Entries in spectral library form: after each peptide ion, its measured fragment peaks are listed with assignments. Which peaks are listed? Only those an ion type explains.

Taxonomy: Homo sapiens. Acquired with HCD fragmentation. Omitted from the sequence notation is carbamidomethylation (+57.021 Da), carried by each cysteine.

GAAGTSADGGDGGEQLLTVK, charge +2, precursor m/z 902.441
(129.103, 5%) "y1-H2O+"
(130.086, 15%) "y1-NH3+"
(147.113, 37%) "y1+"
(246.182, 28%) "y2+"
(340.162, 44%) "b5-H2O+"
(347.230, 100%) "y3+"
(358.173, 19%) "b5+"
(427.195, 36%) "b6-H2O+"
(445.204, 6%) "b6+"
(460.315, 46%) "y4+"
(498.231, 26%) "b7-H2O+"
(516.242, 8%) "b7+"
(573.399, 19%) "y5+"
(613.261, 20%) "b8-H2O+"
(631.270, 17%) "b8+"
(701.455, 19%) "y6+"
(727.300, 7%) "b10-H2O+"
(860.342, 13%) "b11+"
(887.525, 7%) "y8+"
(893.437, 18%) "p-H2O++"
(944.548, 46%) "y9+"
(1059.565, 14%) "y10+"
(1103.437, 6%) "b14+"
(1116.586, 24%) "y11+"
(1173.609, 60%) "y12+"
(1288.642, 54%) "y13+"
(1359.681, 21%) "y14+"
(1360.689, 22%) "y14+ iso1"
(1446.722, 30%) "y15+"
(1457.644, 6%) "b17+"
Confidence: almost certain, 99%